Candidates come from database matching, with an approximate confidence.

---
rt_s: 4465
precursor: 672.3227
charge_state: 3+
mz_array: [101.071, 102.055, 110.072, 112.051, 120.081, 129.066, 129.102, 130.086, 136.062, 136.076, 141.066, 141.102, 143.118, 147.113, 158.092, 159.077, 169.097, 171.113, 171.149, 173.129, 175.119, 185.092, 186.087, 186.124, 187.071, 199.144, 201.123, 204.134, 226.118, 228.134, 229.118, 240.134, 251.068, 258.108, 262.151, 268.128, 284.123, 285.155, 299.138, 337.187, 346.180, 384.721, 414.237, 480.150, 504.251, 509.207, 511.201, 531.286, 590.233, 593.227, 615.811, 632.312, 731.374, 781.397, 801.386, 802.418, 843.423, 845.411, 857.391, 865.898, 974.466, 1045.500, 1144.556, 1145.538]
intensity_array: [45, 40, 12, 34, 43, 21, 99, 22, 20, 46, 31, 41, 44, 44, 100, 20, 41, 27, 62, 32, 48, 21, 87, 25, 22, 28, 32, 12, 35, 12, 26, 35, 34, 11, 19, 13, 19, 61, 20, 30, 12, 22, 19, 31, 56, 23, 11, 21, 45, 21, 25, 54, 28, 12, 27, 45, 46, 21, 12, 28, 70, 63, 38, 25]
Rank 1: NAVEDAANK(cam)AGDAVQSAGNR
Confidence: 70%
Not ruled out: NAVED(cam)AANKAGDAVQSAGNR [15%]; none of these [15%]
Labelled peaks (best match):
m/z 101.071: imm(Q)
m/z 102.055: imm(E)
m/z 158.092: a2
m/z 175.119: y1
m/z 186.087: b2
m/z 258.108: int. DAA
m/z 268.128: b3-17
m/z 285.155: b3
m/z 346.180: y3
m/z 504.251: y5
m/z 615.811: y12(2+)
m/z 632.312: y6
m/z 731.374: y7
m/z 801.386: y16(2+)
m/z 802.418: y8
m/z 857.391: y17-17(2+)
m/z 865.898: y17(2+)
m/z 974.466: y10
m/z 1045.500: y11

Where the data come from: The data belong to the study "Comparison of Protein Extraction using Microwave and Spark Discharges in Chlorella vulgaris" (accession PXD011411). The sample was taken from Chlorella vulgaris. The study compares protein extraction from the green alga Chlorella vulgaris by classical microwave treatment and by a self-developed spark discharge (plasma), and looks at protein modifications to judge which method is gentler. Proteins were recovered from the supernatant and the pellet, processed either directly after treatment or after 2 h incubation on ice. Experimental condition: material: whole cells; treatment: spark discharge; extract: pellet; time: directly processed. The protease here was trypsin. Spectra were recorded on Q Exactive using HCD fragmentation.